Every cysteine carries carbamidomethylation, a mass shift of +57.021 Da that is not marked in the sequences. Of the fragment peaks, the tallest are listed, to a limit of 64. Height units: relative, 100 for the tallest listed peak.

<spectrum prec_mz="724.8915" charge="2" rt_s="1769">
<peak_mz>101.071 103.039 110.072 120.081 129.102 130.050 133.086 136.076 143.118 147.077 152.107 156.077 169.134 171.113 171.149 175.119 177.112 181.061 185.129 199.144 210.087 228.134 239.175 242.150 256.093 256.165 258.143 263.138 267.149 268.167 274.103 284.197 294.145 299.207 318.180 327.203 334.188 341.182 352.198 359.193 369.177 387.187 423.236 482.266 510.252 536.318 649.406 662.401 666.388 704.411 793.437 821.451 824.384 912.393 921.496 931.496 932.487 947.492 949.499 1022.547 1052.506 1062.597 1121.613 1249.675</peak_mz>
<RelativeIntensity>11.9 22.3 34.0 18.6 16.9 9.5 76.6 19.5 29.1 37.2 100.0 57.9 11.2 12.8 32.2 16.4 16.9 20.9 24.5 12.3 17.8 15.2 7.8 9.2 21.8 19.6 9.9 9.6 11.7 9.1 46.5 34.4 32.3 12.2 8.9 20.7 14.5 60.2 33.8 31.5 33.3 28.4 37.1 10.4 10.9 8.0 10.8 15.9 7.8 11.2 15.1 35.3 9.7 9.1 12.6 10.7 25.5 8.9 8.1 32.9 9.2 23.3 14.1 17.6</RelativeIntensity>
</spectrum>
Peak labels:
156.077 y1
352.198 y2
423.236 y3
536.318 y4
649.406 y5
821.451 y7
949.499 y8
1062.597 y9
274.103 b3
387.187 b4
334.188 y2-H2O
931.496 y8-H2O
932.487 y8-NH3
256.093 b3-H2O
369.177 b4-H2O
482.266 b5-H2O
359.193 a4
258.143 int SGI
284.197 int GII
101.071 immonium Q
110.072 immonium H
Best candidate: ESGIIQGDLIAK(+68.03)H (confidence 0.90)
Modified residues: crotonylation on K12; Formula: C64H105N17O21; Calculated mass: 1447.7671 Da; Precursor mass error: +0.9 ppm; Matched intensity: 37%; Bonds covered: 9 of 12; Protein match: D-galactose/methyl-galactoside binding periplasmic protein MglB (mglB, P0AEE5); Protein's organism: Escherichia coli; Precursor neutral mass: 1447.768 Da; Cleavage: one end was not made by the enzyme

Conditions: organism=Escherichia coli. Conditions of this sample: material: whole-cell protein; genotype: wild type; extract: crotonyl-lysine peptide enrichment. The protease here was trypsin. For these measurements the instrument was Q Exactive and fragmentation was done by HCD.